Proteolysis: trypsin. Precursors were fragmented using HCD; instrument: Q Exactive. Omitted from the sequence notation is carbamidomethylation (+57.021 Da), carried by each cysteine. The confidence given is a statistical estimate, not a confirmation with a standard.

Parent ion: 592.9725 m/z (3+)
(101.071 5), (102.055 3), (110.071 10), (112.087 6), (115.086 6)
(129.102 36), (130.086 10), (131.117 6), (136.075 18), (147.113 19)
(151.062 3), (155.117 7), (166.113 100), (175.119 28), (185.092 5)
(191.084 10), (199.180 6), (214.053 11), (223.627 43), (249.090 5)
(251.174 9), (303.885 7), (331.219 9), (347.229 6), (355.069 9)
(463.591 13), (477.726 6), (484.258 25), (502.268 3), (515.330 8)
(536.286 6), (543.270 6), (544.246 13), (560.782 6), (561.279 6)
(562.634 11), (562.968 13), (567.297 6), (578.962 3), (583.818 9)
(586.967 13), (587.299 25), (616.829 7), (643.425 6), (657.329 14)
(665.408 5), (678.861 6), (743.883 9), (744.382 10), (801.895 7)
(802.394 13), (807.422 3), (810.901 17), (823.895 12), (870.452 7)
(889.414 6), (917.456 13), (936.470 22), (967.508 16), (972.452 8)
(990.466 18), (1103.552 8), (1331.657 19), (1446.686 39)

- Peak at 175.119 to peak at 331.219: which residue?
  The residue mass of arginine (R) is 156.101, which matches the gap of 156.100.

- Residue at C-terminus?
  Arginine, i.e. R.

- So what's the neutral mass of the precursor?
  1775.896 Da; that is (m/z − 1.00728) times 3.

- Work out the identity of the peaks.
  [(166.11, "y2^2+"), (223.63, "y3^2+"), (1446.69, "b13"), (175.12, "y1"), (587.30, "precursor-NH3^3+"), (1331.66, "b12"), (990.47, "b9"), (657.33, "y5-NH3"), (463.59, "y12^3+"), (544.25, "y4-NH3"), (802.39, "b7"), (586.97, "precursor-H2O^3+"), (823.90, "y14-NH3^2+"), (744.38, "y13-NH3^2+ M+1"), (743.88, "y13-NH3^2+"), (331.22, "y2"), (972.45, "b9-H2O"), (1103.55, "b10"), (801.90, "b14^2+"), (616.83, "y11^2+"), (561.28, "y4"), (889.41, "b8"), (112.09, "Imm-R-NH3"), (543.27, "y4-H2O"), (567.30, "y10^2+")]

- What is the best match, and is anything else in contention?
  1) LCDRVASSTLLDDRR | confident